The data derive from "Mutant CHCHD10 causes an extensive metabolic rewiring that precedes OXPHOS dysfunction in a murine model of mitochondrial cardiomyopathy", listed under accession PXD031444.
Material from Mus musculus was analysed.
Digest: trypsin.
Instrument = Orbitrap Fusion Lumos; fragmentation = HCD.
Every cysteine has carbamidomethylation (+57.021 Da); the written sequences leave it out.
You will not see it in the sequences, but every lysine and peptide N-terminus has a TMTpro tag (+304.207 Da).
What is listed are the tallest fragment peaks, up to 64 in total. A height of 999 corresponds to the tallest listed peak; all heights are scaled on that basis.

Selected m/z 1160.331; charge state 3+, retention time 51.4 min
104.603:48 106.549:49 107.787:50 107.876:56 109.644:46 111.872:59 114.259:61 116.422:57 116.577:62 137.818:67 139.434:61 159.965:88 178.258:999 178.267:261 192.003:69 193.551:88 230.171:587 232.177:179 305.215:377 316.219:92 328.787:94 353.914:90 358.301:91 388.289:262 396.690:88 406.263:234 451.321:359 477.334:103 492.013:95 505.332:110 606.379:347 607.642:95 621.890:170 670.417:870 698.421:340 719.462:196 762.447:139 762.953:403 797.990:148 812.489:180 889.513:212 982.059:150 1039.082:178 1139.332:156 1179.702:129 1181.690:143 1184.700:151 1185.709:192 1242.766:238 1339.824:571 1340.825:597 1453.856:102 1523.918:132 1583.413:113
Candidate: TVTIKEDQVM[Oxidation]QQNPPKFDK
Confidence in the match: 99%
Alternatives: -
Intensity explained: 46%
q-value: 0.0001
Taxon: Mus musculus
Measured neutral mass: 3477.971 Da
Stretches of unproven order: K5-D7, V9-Q12, P15-D18
What each peak is: 305.215 is intact tag | 406.263 is b1 | 451.321 is y1 | 477.334 is a2 | 505.332 is b2 | 606.379 is b3 | 621.890 is y5++ | 670.417 is y6++ | 698.421 is b7++ | 719.462 is b4 | 762.447 is b8++ | 889.513 is PPKFD internal | 1242.766 is y5 | 1339.824 is y6 | 1340.825 is y6 isotope | 1453.856 is y7